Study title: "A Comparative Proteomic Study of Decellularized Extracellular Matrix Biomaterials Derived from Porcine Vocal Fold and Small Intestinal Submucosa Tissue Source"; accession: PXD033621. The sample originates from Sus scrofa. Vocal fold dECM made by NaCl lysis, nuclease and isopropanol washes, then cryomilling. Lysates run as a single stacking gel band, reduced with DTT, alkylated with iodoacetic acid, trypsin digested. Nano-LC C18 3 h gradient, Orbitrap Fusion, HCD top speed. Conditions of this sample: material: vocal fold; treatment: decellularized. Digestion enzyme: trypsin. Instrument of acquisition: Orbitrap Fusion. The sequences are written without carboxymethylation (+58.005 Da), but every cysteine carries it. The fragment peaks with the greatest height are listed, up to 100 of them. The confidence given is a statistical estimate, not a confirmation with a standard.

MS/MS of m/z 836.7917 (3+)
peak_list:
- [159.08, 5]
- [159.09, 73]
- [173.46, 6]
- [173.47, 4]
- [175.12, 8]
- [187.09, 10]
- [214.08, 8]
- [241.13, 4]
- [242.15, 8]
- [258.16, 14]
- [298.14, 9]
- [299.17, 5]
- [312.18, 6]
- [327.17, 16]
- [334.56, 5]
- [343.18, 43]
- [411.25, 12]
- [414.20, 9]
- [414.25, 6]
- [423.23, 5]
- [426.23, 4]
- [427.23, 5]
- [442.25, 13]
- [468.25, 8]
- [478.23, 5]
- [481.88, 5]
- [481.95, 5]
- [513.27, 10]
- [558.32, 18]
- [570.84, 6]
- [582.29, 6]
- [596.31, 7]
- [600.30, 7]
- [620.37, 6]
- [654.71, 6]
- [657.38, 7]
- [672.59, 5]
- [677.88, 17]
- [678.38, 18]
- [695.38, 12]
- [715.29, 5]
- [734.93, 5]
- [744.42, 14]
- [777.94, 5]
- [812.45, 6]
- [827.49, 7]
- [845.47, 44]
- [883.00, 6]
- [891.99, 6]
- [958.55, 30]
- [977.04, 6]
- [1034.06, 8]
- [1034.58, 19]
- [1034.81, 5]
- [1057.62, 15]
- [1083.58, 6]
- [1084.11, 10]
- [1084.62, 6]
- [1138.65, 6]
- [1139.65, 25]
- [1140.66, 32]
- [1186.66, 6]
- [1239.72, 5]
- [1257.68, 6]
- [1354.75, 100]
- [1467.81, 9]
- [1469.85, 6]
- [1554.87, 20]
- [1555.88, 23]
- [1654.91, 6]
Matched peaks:
175.12 → y(1) +R
312.18 → y(2) +H
411.25 → y(3) +V
558.32 → y(4) +F
657.38 → y(5) +V
744.42 → y(6) +S
845.47 → y(7) +T
423.23 → y(7)^2
958.55 → y(8) +L
1057.62 → y(9) +V
1186.66 → y(10) +E
1257.68 → y(11) +A
1354.75 → y(12) +P
677.88 → y(12)^2
1554.87 → y(14) +SL
777.94 → y(14)^2
891.99 → y(16)^2 +Q[+0.9840]V
977.04 → y(18)^2 +GL
1034.06 → y(19)^2 +N
343.18 → b(3) +GVW
442.25 → b(4) +V
883.00 → y(16)-18^2
414.25 → a(4)
298.14 → int(PAE)
414.20 → int(NGLQ[+0.9840])
159.09 → immonium W
1555.88 → y(14) isotope
Likeliest peptide: GVWVNGLQ[+0.9840]VSLPAEVLTSVFVHR, 85%; alternatively GVWVN[+0.9840]GLQVSLPAEVLTSVFVHR, 10%
The site of the modification is ambiguous.
Calculated monoisotopic mass: 2507.3536 Da; Share of listed intensity explained: 59%; Bonds covered: 17 of 22; Measured neutral mass: 2507.353 Da; Order not fixed by the main ion series: G1-W3, G6-L7, Q8-V9, S10-L11